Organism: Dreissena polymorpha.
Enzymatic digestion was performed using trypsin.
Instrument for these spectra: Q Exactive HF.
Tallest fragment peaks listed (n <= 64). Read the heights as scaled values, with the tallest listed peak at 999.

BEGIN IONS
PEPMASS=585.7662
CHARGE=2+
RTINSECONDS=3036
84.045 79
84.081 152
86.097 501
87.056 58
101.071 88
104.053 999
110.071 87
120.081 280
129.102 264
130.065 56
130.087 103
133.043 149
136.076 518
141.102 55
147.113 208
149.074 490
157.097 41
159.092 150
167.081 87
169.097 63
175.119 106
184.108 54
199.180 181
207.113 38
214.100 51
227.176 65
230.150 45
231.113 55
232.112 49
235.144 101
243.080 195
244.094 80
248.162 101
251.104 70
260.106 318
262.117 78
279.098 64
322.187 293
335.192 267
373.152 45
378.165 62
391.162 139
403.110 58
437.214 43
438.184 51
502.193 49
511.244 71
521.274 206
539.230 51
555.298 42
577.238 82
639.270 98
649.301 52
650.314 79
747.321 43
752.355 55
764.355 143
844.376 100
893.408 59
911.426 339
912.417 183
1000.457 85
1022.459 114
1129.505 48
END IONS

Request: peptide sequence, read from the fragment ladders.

The precursor sits at m/z 585.7662 with charge 2+, so the neutral mass is 1169.518 Da.

The y-ion series, read from the C-terminus, with a start of 19.018 (water plus a proton):
y1 147.113: +128.095 = K
y2 248.162: +101.049 = T
y3 335.192: +87.030 = S
y4 521.274: +186.082 = W
y5 650.314: +129.040 = E
y6 764.355: +114.041 = N
y7 911.426: +147.071 = F
What remains between the final y ion and the whole peptide (MH+)? 259.10 = a gap that could be C(+57.02) + V, or M + Q

So far the sequence reads (259.10 Da)FNEWSTK, with masses in place of the unread parts.

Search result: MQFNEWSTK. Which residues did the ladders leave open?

- MQ: calculated 259.099, observed 259.10
Total: 1169.518 Da calculated, 1169.518 Da from the precursor.

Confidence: 99%
Annotation: 104.053 (imm M), 911.426 (y7), 260.106 (b2), 120.081 (imm F), 335.192 (y3), 129.102 (y1-H2O), 147.113 (y1), 521.274 (y4), 243.080 (b2-NH3), 84.081 (imm K-NH3), 159.092 (imm W), 764.355 (y6), 391.162 (FNE internal), 1022.459 (y8-NH3), 130.087 (y1-NH3), 248.162 (y2), 101.071 (imm Q), 577.238 (FNEW internal), 244.094 (NE internal), 650.314 (y5), 84.045 (imm E-H2O), 262.117 (FN internal), 511.244 (y8-H2O^2+), 893.408 (y7-H2O), 87.056 (imm N), 232.112 (a2), 230.150 (y2-H2O), 373.152 (FNE-H2O internal)